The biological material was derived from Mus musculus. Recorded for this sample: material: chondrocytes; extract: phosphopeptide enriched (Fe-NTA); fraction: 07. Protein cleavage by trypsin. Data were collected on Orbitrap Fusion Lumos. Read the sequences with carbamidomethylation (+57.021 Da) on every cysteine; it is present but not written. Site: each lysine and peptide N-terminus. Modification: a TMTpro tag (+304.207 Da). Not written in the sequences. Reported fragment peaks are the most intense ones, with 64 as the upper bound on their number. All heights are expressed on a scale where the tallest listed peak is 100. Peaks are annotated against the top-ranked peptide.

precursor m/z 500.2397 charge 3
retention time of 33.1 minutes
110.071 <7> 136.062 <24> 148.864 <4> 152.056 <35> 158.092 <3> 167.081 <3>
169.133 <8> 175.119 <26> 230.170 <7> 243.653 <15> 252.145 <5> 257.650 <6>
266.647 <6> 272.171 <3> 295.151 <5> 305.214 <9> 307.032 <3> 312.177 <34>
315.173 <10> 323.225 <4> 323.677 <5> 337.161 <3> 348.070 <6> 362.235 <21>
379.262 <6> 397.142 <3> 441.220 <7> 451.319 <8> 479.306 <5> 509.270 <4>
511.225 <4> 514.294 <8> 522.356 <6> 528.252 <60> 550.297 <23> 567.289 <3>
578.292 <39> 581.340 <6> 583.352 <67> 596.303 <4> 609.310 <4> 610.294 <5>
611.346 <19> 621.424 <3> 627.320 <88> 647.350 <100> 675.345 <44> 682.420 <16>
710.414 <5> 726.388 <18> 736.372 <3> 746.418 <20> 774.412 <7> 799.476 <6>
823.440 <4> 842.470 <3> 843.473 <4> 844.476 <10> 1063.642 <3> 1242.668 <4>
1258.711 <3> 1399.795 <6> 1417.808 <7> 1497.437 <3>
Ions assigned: 175.119 (y1) | 312.177 (y2) | 441.220 (y3) | 528.252 (y4) | 627.320 (y5) | 726.388 (y6) | 823.440 (y7) | 362.235 (b1) | 509.270 (b2) | 158.092 (y1-NH3) | 295.151 (y2-NH3) | 511.225 (y4-NH3) | 609.310 (y5-H2O) | 610.294 (y5-NH3) | 578.292 (b3-H3PO4) | 675.345 (b4-H3PO4) | 774.412 (b5-H3PO4) | 110.071 (imm(H)) | 305.214 (intact tag)
What it could be:
* GM(+15.99)S(+79.97)PVVSEHR: very strong, 99%
Mods: oxidation on M2 and phosphorylation on S3 | Formula: C53[13C]7H101N16[15N]2O22PS | Calculated monoisotopic mass: 1497.6972 Da | Cleavages seen: 9 of 9 | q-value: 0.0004 | Source protein: Ataxin-2 (Atxn2, O70305) | Position in protein: 751-760 | Protein's organism: Mus musculus | Order not shown by the fragments: none